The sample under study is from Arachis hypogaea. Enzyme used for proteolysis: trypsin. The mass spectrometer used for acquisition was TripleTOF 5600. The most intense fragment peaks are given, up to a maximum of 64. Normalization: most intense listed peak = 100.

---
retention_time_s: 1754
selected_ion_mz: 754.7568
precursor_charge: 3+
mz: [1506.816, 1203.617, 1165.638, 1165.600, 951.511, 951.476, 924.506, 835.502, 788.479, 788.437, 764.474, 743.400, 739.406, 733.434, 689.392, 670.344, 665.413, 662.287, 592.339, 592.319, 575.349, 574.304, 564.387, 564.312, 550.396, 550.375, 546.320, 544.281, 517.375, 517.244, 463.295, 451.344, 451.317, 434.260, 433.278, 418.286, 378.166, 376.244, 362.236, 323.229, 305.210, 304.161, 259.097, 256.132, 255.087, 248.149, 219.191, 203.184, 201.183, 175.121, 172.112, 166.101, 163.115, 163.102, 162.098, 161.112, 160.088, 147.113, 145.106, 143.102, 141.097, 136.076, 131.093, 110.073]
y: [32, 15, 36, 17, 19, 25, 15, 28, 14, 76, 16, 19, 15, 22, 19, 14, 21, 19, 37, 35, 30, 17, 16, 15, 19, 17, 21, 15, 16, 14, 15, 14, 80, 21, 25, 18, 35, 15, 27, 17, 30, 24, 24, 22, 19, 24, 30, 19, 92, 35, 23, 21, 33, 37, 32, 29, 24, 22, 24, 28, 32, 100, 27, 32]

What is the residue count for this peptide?
A total of 15 residues.

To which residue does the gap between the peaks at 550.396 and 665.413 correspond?
Observed difference: 115.017. Matching residue: aspartate (D). Residue mass: 115.027.

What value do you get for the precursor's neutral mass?
The value is 2261.249 Da, the product of (m/z − 1.00728) and 3.

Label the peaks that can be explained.
y1 (451.317), y2 (550.396), y3 (665.413), y4 (764.474), b1 (362.236), b3 (592.319), b5 (788.437), b6 (951.511), b8 (1165.600), b3-H2O (574.304), int(YVD) (378.166), imm Y (136.076), whole tag (305.210)

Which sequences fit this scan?
(+304.21)-GTEPVYVDYVAVDVK(+304.21)
Probability: 99%

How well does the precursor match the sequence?
By calculation the m/z is 754.7541, which means an error of +3.6 ppm.

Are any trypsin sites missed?
Zero missed sites.

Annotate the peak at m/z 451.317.
The ion y1 accounts for m/z 451.317: the last residue (K), charge 1+.